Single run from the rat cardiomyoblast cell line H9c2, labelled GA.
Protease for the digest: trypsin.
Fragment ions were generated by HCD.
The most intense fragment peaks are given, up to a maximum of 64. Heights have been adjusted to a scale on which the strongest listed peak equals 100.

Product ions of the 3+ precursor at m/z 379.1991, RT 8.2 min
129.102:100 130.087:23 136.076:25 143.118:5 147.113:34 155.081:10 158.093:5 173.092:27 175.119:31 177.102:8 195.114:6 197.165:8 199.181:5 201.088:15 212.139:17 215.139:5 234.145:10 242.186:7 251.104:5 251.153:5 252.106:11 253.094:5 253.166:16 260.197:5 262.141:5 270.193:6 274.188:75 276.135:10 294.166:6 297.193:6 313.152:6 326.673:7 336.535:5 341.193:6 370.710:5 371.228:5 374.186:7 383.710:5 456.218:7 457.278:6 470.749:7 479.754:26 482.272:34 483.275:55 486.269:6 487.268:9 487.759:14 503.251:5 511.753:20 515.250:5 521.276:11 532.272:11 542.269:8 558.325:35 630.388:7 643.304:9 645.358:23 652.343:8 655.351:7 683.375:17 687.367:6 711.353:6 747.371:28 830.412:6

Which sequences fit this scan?
LKM(ox)PEM(ox)NIK [0.99]

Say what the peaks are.
  129.10 y1-H2O+
  147.11 y1+
  747.37 y6+
  479.75 y8-CH4SO++
  130.09 y1-NH3+
  511.75 y8++
  683.38 y6-CH4SO+
  521.28 y4+
  242.19 b2+
  374.19 y6++
  195.11 b3++
  486.27 b4+
  830.41 y7-CH4SO+
  457.28 y4-CH4SO+
  260.20 y2+

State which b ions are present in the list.
b2, b3 and b4.